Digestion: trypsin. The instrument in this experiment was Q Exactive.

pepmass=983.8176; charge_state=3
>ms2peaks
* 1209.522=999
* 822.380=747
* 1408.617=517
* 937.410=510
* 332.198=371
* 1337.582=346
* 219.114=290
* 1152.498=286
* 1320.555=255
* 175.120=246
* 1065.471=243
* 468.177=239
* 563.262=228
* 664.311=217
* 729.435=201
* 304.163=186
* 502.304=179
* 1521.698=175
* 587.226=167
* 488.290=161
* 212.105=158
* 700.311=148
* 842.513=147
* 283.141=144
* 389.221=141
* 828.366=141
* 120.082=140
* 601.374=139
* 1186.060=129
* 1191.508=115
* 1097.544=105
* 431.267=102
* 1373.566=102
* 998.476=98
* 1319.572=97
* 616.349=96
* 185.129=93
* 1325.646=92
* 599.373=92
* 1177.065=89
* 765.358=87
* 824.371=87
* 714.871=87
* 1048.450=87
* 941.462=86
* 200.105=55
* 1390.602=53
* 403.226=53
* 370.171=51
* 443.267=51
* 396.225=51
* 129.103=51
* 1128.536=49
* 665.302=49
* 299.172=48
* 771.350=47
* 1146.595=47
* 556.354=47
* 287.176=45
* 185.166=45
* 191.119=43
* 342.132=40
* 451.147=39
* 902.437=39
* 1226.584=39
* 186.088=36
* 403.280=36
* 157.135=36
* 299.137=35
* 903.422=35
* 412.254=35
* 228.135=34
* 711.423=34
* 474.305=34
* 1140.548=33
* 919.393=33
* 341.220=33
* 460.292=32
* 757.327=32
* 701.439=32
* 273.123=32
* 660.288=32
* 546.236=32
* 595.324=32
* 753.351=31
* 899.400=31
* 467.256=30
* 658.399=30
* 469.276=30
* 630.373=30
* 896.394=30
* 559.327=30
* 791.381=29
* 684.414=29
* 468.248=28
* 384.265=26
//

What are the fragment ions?
y1+ +R at 175.120; y2+ +E at 304.163; y4+ +C(+57.02)V at 563.262; y5+ +T at 664.311; y6+ +T at 765.358; y7+ +G at 822.380; y8+ +D at 937.410; y9+ +Q at 1065.471; y10+ +S at 1152.498; y11+ +G at 1209.522; y12+ +Q at 1337.582; y13+ +A at 1408.617; y14+ +L at 1521.698; b2+ +FA at 219.114; b3+ +L at 332.198; b4+ +V at 431.267; b5+ +G at 488.290; b6+ +I at 601.374; b7+ +G at 658.399; b8+ +A at 729.435; b9+ +I at 842.513; b12+ +GC(+57.02)S at 1146.595; y4-NH3+ at 546.236; y8-H2O+ at 919.393; y9-NH3+ at 1048.450; y11-H2O+ at 1191.508; y12-H2O+ at 1319.572; y12-NH3+ at 1320.555; y12-H2O++ at 660.288; y13-H2O+ at 1390.602; b8-H2O+ at 711.423; a2+ at 191.119; a5+ at 460.292; a8+ at 701.439; int AL-CO at 157.135; int AL at 185.129; int NA at 186.088; int AQ at 200.105; int PN at 212.105; int GIG at 228.135; int QGS at 273.123; int PNA at 283.141; int SPN at 299.137; int NAL at 299.172; int ALVG at 341.220; int SPNA at 370.171; int PNAL at 396.225; int PNALAQ at 595.324; imm(F) at 120.082

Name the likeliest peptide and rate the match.
FALVGIGAIGC(+57.02)SPNALAQGSQDGTTC(+57.02)VER 99%

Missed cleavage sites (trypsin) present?
None.